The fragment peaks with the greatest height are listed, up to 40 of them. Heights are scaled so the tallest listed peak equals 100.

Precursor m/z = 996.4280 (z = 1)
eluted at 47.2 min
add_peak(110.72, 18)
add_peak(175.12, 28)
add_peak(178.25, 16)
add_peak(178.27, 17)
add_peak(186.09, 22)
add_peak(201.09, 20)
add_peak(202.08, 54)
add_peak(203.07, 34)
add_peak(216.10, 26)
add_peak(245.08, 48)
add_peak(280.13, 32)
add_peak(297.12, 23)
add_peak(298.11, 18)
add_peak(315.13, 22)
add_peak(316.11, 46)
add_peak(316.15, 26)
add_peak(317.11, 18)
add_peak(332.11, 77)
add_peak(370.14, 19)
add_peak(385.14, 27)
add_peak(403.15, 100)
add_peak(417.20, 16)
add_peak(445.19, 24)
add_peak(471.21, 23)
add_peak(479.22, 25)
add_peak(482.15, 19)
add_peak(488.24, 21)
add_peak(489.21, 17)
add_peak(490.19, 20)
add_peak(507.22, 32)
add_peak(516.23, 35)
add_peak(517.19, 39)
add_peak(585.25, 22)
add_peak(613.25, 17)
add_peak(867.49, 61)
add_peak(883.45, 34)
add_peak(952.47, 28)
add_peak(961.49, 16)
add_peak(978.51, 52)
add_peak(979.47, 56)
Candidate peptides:
1. ISDEANSNF (confidence 90%)
Modified residues: none
Calculated mass: 995.4196 Da
Mass error: +1.1 ppm
Matched intensity: 14%
From protein: Protein ITPRID2 (ITPRID2, P28290)
Taxon: Homo sapiens
Ions assigned:
516.23	b5+
280.13	y2+
316.15	b3+
445.19	b4+
488.24	a5+
613.25	b6-NH3+
417.20	a4+

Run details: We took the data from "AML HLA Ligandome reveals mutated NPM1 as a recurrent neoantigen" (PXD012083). This sample is of Homo sapiens origin. The workflow contained no protease digestion step. The fragments were produced by HCD.